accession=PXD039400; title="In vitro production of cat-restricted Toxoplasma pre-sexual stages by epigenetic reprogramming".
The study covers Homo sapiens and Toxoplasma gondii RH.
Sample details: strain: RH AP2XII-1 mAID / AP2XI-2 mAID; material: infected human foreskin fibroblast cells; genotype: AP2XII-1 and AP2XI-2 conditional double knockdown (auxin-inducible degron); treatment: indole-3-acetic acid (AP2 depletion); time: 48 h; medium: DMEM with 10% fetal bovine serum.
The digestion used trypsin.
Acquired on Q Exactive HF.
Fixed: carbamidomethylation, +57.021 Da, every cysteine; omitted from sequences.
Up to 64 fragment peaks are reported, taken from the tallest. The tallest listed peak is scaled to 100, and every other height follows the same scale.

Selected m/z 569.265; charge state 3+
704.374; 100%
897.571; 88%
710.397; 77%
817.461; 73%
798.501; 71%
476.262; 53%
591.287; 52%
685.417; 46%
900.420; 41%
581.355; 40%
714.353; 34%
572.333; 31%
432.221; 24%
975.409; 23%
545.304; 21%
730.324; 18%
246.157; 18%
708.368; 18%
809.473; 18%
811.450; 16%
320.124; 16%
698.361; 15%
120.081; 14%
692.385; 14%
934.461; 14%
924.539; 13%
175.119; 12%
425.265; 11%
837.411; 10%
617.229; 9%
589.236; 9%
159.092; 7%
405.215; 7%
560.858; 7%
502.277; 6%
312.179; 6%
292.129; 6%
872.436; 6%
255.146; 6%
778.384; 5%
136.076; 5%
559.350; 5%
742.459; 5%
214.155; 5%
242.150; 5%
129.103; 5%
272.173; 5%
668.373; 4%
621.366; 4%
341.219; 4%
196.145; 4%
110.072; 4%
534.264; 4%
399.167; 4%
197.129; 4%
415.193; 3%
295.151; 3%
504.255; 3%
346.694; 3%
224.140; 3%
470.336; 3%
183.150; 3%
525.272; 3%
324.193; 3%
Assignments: 175.119 (y1) | 246.157 (y2) | 432.221 (y4) | 545.304 (y5) | 617.229 (b5) | 730.324 (b6) | 975.409 (b8) | 415.193 (y4-NH3) | 714.353 (y6-NH3) | 589.236 (a5) | 110.072 (immonium H) | 136.076 (immonium Y) | 159.092 (immonium W)
Match: DSYNHLMNWLADAR - 99%
Mods: none
Monoisotopic mass: 1704.7678 Da
Explained intensity: 16%
Backbone bonds with an ion: 7 of 13
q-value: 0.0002
From protein: Ras family domain-containing protein (BN1205_077210, B9PLD0)
Position in protein: 100-113
Protein's organism: Toxoplasma gondii
Neutral mass: 1704.773 Da
Order not shown by the fragments: D1-H5, M7-N8, A11-D12